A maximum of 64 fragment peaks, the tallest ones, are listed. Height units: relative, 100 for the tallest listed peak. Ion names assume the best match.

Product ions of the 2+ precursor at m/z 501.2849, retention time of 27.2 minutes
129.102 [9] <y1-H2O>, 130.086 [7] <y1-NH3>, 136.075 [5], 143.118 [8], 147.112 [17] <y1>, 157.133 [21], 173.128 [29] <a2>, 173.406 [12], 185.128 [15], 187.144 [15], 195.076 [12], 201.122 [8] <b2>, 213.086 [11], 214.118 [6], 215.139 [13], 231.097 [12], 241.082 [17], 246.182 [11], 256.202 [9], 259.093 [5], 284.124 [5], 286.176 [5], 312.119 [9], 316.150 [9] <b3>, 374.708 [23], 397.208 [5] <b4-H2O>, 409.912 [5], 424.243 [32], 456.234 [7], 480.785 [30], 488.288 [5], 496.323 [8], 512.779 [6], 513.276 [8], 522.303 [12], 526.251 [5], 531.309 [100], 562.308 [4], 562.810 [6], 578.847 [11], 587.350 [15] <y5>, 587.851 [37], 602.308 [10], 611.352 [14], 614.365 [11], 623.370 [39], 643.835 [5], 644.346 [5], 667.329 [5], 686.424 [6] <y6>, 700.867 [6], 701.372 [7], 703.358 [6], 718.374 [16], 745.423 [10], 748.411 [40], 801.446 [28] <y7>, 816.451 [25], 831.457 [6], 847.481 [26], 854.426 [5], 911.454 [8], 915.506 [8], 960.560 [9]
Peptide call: SLDVVNLNK, fairly high, 90%
Modified residues: none
Calculated mass: 1000.5553 Da
Precursor error: -0.1 ppm
Bonds covered: 4 of 8
Organism: Ferrimicrobium acidiphilum
Stretches of unproven order: S1-L2, V5-N8

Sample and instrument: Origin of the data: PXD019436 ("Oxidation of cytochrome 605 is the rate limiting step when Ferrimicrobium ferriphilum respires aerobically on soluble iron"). The sample comes from Ferrimicrobium acidiphilum DSM 19497. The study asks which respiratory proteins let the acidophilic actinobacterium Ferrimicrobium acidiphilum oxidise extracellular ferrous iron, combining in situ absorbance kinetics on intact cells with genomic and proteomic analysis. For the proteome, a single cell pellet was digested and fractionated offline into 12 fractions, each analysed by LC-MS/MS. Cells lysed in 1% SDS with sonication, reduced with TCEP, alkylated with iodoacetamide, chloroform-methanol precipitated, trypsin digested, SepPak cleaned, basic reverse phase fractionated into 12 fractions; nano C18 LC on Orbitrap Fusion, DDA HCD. The sample: strain: DSM 19497; material: cells. enzyme=trypsin. Data were collected with HCD fragmentation on Orbitrap Fusion.